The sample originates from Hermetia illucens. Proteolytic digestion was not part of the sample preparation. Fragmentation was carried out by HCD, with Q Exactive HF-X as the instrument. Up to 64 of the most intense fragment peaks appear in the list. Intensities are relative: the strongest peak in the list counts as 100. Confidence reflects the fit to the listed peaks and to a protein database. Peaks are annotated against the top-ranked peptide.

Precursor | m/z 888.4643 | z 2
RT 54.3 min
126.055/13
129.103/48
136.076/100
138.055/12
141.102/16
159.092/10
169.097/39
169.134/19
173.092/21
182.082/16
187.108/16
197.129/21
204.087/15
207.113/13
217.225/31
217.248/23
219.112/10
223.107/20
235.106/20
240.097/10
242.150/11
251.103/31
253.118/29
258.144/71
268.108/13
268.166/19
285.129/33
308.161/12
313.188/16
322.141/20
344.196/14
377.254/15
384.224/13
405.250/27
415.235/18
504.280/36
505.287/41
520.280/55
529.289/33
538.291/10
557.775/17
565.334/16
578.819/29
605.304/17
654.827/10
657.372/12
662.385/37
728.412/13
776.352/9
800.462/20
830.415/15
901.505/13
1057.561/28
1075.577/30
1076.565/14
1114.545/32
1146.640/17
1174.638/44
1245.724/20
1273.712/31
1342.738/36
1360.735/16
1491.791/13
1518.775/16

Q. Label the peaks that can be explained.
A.
y1: 182.082
y2: 253.118
b2: 173.092
b8: 800.462
b9: 901.505
b11: 1075.577
b11²⁺: 538.291
b12: 1174.638
b13: 1273.712
b14: 1360.735
y2-H2O: 235.106
b11-H2O: 1057.561
b11-H2O²⁺: 529.289
b12-H2O²⁺: 578.819
b14-H2O: 1342.738
a12: 1146.640
a13: 1245.724
int. AVA: 242.150
int. SYA: 322.141
Y immonium: 136.076

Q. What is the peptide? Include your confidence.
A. TAVARTSLTSSVVSYAY
Posterior probability: 99%

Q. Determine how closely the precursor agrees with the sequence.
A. Theory gives m/z 888.4623; the error is then +2.2 ppm.

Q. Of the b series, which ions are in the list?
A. b2, b8, b9, b11, b12, b13 and b14.

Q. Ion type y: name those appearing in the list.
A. y1 and y2.